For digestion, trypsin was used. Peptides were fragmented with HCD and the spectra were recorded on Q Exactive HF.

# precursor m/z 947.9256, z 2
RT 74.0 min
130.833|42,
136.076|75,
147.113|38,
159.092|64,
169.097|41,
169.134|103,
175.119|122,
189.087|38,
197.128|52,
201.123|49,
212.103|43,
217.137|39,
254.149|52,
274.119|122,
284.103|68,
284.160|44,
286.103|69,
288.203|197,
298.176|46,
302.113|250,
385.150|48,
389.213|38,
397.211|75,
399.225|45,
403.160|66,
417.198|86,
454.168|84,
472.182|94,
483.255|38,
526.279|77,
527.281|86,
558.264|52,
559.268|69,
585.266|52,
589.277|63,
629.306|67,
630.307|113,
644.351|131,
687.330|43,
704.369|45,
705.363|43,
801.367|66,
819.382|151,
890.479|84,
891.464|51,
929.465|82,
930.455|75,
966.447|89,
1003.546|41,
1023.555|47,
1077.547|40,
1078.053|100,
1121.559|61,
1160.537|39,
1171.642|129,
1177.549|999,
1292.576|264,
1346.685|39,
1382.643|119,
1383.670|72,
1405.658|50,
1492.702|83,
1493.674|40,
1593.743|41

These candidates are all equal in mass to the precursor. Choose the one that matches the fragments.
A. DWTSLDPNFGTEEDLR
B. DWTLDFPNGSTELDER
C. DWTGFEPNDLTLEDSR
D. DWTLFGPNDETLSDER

Option A. Match counts for b and y ions: 12 for A, 6 for B, 5 for C and 5 for D.

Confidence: 0.99
Assignments:
- 159.092: imm(W)
- 175.119: y1
- 189.087: internal TS
- 201.123: internal SL
- 212.103: internal PN
- 274.119: a2
- 284.103: b2-H2O
- 288.203: y2
- 302.113: b2
- 385.150: b3-H2O
- 403.160: b3
- 417.198: internal TSLD
- 472.182: b4-H2O
- 585.266: b5-H2O
- 589.277: y10(2+)
- 801.367: y7-H2O
- 819.382: y7
- 966.447: y8
- 1177.549: y10
- 1292.576: y11
- 1405.658: y12
- 1492.702: y13
- 1593.743: y14